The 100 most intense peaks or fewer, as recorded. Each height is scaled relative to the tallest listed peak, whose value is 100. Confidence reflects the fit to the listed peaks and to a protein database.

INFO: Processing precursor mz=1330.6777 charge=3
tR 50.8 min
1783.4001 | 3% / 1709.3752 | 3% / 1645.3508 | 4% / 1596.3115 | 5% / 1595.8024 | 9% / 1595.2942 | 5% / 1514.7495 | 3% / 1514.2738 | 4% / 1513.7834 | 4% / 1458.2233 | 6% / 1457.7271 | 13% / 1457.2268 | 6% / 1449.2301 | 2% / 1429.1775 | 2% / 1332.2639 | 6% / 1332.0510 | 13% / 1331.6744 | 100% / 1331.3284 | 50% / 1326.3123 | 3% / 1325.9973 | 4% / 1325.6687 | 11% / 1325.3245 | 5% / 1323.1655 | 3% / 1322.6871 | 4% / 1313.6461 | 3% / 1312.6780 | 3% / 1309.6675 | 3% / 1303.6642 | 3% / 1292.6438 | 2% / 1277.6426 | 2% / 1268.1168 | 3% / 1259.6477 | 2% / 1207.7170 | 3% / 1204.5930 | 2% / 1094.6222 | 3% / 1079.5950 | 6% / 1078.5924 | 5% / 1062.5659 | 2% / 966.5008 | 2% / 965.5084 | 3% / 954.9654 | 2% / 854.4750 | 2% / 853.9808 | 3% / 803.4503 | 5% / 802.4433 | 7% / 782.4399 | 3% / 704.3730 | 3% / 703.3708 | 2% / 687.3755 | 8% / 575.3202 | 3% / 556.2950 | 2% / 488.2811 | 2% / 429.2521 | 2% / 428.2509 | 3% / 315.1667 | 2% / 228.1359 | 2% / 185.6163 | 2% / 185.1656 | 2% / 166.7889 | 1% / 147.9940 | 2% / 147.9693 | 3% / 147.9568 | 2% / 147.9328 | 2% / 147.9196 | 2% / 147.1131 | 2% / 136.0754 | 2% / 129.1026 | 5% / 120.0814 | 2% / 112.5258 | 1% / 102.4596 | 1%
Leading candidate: DKALFQVYIGTESMSDDELAANAEAILNVVSKKYEK - 90%
Error: +3.3 ppm | Intensity explained: 14% | Bond coverage: 11 of 35 | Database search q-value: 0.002 | Observed mass: 3989.011 Da
Peak annotations: 802.4433 b7, 1079.5950 b9 13C, 1078.5924 b9, 803.4503 b7 13C, 129.1026 y1-H2O, 965.5084 b8, 575.3202 b5, 1207.7170 y10, 428.2509 b4, 782.4399 y6, 1094.6222 y9, 703.3708 b6, 120.0814 F immonium, 315.1667 b3, 147.1131 y1, 136.0754 Y immonium, 429.2521 b4 13C

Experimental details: The study covers Nitratidesulfovibrio vulgaris str. Hildenborough and Methanococcus maripaludis S2. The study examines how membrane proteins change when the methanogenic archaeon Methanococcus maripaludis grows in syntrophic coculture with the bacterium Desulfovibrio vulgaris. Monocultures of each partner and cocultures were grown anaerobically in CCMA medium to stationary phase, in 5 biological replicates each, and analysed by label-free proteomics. Conditions of this sample: treatment: monoculture; material: whole cells; medium: CCMA medium, anaerobic, 37 °C; time: stationary phase. Enzymatic digestion was performed using trypsin. The mass spectrometer used was Orbitrap Exploris 480, with HCD as the fragmentation method.